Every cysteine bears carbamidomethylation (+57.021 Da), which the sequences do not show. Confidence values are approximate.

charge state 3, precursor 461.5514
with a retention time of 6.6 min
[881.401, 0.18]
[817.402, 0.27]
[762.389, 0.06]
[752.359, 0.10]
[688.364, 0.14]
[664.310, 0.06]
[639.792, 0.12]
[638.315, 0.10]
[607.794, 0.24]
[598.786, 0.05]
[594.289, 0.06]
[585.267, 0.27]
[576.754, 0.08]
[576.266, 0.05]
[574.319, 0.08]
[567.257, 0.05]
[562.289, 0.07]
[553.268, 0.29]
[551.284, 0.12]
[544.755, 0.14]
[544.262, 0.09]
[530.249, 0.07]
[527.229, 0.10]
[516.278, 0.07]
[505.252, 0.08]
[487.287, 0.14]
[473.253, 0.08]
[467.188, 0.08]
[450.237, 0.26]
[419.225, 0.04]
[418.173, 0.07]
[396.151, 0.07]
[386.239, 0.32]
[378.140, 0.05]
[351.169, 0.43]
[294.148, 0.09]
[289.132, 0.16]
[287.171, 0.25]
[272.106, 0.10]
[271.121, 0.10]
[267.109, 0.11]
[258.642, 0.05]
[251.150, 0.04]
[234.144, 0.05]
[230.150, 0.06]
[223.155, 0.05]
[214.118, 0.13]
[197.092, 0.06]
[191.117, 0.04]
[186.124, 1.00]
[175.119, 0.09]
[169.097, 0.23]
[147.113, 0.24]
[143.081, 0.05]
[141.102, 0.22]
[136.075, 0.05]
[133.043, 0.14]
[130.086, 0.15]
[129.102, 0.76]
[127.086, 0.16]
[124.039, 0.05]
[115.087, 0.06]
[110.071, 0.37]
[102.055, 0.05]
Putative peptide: NVCKENSTVGM[+15.9949]K
Match confidence: very strong, 99%
Modifications: oxidation on M11; Elemental formula: C54H95N17O21S2; Error: -0.4 ppm; Intensity explained: 64%; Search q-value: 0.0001; Protein: Inactive ADP-ribosyltransferase ARH2 (ADPRHL1, Q8NDY3); Observed mass: 1381.632 Da; Residues the ladder does not order: N1-V2
Fragment assignments: 147.113: y1, 294.148: y2, 351.169: y3, 450.237: y4, 551.284: y5, 638.315: y6, 752.359: y7, 881.401: y8, 505.252: y9^2, 585.267: y10^2, 214.118: b2, 129.102: y1-18, 130.086: y1-17, 230.150: y2-64, 287.171: y3-64, 386.239: y4-64, 487.287: y5-64, 574.319: y6-64, 688.364: y7-64, 817.402: y8-64, 473.253: y9-64^2, 553.268: y10-64^2, 576.266: y10-18^2, 576.754: y10-17^2, 197.092: b2-17, 186.124: a2, 418.173: int CKE, 102.055: imm. E, 133.043: imm. C(cam)

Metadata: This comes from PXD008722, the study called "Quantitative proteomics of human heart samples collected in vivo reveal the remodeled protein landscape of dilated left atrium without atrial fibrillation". The sample was taken from Homo sapiens. Recorded for this sample: material: right atrium biopsy; clinical group: mitral valve regurgitation; fraction: 2. The peptides result from digestion with trypsin. The measurements used Q Exactive as the mass spectrometer and HCD for fragmentation.